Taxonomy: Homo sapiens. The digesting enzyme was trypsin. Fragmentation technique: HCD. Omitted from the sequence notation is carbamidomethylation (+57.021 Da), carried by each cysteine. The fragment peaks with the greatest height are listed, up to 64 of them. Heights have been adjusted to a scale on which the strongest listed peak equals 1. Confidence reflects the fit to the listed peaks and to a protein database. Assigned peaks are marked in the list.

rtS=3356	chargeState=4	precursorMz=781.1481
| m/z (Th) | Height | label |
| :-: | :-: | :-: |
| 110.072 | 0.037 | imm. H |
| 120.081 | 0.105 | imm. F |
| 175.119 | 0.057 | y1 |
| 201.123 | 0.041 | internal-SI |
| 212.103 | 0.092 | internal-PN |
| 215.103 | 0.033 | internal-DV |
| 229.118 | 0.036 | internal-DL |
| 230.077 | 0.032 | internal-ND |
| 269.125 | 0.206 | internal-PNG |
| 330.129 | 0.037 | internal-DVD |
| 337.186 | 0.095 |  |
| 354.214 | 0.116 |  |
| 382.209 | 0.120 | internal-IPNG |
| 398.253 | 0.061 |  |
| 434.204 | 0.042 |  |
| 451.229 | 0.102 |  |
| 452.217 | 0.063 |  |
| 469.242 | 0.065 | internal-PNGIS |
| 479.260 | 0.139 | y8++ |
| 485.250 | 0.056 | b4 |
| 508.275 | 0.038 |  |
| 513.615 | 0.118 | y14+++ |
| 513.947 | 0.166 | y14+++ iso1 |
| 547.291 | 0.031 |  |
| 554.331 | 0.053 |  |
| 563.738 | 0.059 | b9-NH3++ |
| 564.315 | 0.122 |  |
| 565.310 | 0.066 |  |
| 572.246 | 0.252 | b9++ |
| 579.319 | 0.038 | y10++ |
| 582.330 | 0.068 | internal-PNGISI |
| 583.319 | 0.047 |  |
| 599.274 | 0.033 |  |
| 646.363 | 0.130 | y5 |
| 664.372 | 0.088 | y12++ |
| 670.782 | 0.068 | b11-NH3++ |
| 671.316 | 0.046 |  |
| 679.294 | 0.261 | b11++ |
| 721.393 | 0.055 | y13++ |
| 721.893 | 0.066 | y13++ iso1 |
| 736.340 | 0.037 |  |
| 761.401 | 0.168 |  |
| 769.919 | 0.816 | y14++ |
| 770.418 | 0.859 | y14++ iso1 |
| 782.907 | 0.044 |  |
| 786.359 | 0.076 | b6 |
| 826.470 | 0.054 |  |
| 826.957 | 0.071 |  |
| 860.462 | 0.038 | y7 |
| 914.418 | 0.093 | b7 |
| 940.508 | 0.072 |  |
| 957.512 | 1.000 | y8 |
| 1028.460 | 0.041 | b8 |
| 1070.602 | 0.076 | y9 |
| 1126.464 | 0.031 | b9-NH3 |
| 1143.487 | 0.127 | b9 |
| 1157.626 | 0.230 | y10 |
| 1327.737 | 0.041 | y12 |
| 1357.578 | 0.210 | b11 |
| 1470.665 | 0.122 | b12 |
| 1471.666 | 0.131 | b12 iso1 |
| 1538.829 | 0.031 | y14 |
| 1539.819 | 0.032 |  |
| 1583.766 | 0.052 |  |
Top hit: FSIHWDQNDVDLIPNGISIPVDQTNKR
Confidence: 99%
Modified residues: none | Chemical formula: C138H213N39O44 | Calculated monoisotopic mass: 3120.5629 Da | Precursor mass error: +0.1 ppm | Share of listed intensity explained: 81% | Protein match: Probable E3 ubiquitin-protein ligase HERC6 (HERC6, Q8IVU3) | Position in protein: 827-853 | Species: Homo sapiens